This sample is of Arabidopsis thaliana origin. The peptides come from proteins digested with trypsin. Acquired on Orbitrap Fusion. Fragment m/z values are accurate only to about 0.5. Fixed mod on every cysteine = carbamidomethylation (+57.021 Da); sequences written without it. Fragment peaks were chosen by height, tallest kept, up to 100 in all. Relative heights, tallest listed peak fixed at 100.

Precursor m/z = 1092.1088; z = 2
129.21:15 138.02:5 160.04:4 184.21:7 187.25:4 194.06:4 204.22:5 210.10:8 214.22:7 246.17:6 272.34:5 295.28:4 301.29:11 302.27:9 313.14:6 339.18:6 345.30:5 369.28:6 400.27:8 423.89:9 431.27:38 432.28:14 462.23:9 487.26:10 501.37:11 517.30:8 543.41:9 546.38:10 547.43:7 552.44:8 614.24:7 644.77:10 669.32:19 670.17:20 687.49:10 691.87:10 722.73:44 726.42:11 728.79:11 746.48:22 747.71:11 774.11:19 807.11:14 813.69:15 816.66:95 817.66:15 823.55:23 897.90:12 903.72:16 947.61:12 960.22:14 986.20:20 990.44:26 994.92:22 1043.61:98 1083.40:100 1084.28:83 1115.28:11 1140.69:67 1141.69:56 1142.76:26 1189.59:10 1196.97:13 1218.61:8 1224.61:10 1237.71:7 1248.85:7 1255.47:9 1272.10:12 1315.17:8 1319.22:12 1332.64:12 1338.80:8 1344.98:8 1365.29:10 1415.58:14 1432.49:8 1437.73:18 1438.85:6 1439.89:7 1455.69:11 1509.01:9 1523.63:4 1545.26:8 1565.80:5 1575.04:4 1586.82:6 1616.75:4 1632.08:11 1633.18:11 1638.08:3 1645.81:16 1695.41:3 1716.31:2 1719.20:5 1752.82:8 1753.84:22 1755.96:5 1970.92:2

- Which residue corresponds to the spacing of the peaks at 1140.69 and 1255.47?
  The step is 114.78; aspartate (D) has residue mass 115.03 and matches it.

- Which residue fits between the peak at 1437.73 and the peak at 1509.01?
  The distance between the peaks is 71.28, which fits the residue mass of alanine (A), 71.04.

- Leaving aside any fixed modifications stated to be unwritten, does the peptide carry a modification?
  No, nothing to report.

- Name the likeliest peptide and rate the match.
  RTTVITQGADPVVVAEDGKVK
Confidence in the match: strong
Alternatives: none

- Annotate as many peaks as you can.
  1083.40	precursor-H2O++
1043.61	y10
1140.69	y11
1141.69	y11 isotope
431.27	y4
746.48	y7
670.17	b13++
1437.73	b14
129.21	a1 or y1-H2O
432.28	y4 isotope
807.11	y16++
546.38	y5
1509.01	b15
1255.47	y12
543.41	a5
1752.82	b17
1338.80	b13
1237.71	y12-H2O
246.17	y2
1438.85	b14 isotope
1638.08	b16

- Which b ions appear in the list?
  b13, b14, b15, b16 and b17.